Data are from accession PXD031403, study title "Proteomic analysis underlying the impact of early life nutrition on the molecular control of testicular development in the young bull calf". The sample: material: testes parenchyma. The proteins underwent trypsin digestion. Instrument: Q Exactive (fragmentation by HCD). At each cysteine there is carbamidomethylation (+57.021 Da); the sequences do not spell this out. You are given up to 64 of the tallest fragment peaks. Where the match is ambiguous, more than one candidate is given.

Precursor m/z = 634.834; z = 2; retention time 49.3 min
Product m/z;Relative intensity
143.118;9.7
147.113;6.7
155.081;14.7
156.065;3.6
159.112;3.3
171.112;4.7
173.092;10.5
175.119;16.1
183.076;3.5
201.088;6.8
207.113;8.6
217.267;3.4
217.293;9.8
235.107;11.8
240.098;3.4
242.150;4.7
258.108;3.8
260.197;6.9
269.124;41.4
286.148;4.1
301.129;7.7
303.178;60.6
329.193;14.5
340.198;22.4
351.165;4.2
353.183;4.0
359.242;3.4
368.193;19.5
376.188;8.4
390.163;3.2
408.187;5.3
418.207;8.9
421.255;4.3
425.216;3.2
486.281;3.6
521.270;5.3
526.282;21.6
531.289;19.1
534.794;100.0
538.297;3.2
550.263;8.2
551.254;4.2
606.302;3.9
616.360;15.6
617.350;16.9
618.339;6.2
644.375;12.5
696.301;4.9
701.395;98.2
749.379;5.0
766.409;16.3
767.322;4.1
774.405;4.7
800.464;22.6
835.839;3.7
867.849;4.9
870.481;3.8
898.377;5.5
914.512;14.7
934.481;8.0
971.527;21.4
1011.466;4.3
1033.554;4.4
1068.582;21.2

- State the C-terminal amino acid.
  R (arginine).

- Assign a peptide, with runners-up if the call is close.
  EAPGNVGLLDQR
Chance of being right: 99%
Close rivals: none found

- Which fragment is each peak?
  534.794 [y10 2+]; 701.395 [y6]; 303.178 [y2]; 269.124 [int. PGN]; 800.464 [y7]; 526.282 [y10-NH3 2+]; 971.527 [y9]; 1068.582 [y10]; 368.193 [int. PGNV]; 531.289 [y4]; 175.119 [y1]; 155.081 [int. PG]; 914.512 [y8]; 644.375 [y5]; 173.092 [a2]; 143.118 [int. GL-CO]; 418.207 [y3]; 550.263 [b6-H2O]; 201.088 [b2]; 171.112 [int. GL]; 286.148 [y2-NH3]; 183.076 [b2-H2O]; 425.216 [int. PGNVG]; 538.297 [int. PGNVGL]